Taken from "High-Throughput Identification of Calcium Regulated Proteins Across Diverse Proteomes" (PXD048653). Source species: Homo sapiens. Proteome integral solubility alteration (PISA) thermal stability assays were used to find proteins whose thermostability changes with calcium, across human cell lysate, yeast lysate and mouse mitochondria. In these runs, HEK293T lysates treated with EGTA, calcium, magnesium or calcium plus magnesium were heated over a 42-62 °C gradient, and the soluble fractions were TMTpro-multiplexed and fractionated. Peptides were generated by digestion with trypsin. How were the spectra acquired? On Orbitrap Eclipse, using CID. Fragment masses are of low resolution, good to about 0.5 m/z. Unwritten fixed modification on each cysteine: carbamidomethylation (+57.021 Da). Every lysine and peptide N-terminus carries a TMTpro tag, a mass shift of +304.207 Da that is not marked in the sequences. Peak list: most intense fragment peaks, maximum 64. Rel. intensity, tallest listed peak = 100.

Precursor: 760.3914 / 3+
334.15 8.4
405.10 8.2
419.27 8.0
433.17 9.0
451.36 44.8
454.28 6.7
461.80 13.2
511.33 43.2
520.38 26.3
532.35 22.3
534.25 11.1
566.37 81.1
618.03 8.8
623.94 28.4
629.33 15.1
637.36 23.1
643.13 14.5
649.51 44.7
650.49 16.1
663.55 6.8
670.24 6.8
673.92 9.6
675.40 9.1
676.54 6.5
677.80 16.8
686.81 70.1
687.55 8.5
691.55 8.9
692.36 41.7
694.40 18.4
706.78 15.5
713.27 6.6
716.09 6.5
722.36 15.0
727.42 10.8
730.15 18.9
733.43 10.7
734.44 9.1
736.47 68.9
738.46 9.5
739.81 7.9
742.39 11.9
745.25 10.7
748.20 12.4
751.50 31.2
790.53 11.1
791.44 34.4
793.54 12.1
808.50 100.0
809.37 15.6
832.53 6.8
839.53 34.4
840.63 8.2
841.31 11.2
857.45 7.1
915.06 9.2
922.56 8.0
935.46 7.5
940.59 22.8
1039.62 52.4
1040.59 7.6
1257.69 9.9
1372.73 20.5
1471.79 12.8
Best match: NICFTVW[Dioxidation]DVGGQDK
Probability: 90%
Calculated monoisotopic mass: 2278.1549 Da; Protein: ADP-ribosylation factor 5 (ARF5, P84085); Location: 60-73; Neutral mass: 2278.152 Da
Fragment matches: y1+ = 451.36, y2+ = 566.37, y3+ = 694.40, y4+ = 751.50, y5+ = 808.50, y6++ = 454.28, y9++ = 670.24, b1+ = 419.27, b2+ = 532.35, b3+ = 692.36, b4+ = 839.53, b5+ = 940.59, b6+ = 1039.62, b6++ = 520.38, b7+ = 1257.69, b7++ = 629.33, b8+ = 1372.73, b8++ = 686.81, b9+ = 1471.79, b9++ = 736.47, b11++ = 793.54, b12++ = 857.45, b13++ = 915.06, y4-H2O+ = 733.43, y5-H2O+ = 790.53, y5-NH3+ = 791.44, b3-NH3+ = 675.40, b9-H2O++ = 727.42, y5+ 13C = 809.37, b4+ 13C = 840.63, b6+ 13C = 1040.59